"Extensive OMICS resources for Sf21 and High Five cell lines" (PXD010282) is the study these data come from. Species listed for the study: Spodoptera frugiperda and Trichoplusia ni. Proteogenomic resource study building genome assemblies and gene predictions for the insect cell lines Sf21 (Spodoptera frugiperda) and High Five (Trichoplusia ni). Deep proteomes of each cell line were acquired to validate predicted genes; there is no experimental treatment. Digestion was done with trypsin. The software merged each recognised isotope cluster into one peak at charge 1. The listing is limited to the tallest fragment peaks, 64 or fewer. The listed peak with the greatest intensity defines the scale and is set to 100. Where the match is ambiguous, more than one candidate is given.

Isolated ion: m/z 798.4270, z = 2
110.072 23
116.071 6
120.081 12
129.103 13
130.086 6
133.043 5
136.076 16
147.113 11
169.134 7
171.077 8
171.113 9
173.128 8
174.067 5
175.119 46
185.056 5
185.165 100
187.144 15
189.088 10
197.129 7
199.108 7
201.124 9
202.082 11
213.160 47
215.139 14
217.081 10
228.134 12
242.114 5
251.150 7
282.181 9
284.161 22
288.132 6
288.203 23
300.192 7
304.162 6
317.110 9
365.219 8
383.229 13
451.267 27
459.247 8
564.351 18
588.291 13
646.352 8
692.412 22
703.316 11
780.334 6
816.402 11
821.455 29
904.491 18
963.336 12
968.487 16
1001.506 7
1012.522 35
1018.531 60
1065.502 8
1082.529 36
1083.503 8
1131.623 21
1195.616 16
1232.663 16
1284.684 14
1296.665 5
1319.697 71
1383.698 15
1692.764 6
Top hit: VISTLNM(ox)EQLYLR - secure, 99%
Modifications: oxidation on M7
Monoisotopic mass: 1594.8389 Da
Precursor mass error: +0.4 ppm
Matched intensity: 69%
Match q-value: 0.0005
Measured neutral mass: 1594.839 Da
Peak assignments: y1 = 175.12, y2 = 288.20, y3 = 451.27, y4 = 564.35, y5 = 692.41, y6 = 821.46, y7 = 968.49, y8 = 1082.53, y9 = 1195.62, y10 = 1296.67, y11 = 1383.70, b2 = 213.16, b3 = 300.19, y7-CH4SO = 904.49, y8-CH4SO = 1018.53, y8-NH3 = 1065.50, y9-CH4SO = 1131.62, y10-CH4SO = 1232.66, y11-CH4SO = 1319.70, b3-H2O = 282.18, b4-H2O = 383.23, a2 = 185.17, ST-H2O internal = 171.08, IS-CO internal = 173.13, TL-CO internal = 187.14, ST internal = 189.09, TL-H2O internal = 197.13, IS internal = 201.12, TL internal = 215.14, LN internal = 228.13, immonium Y = 136.08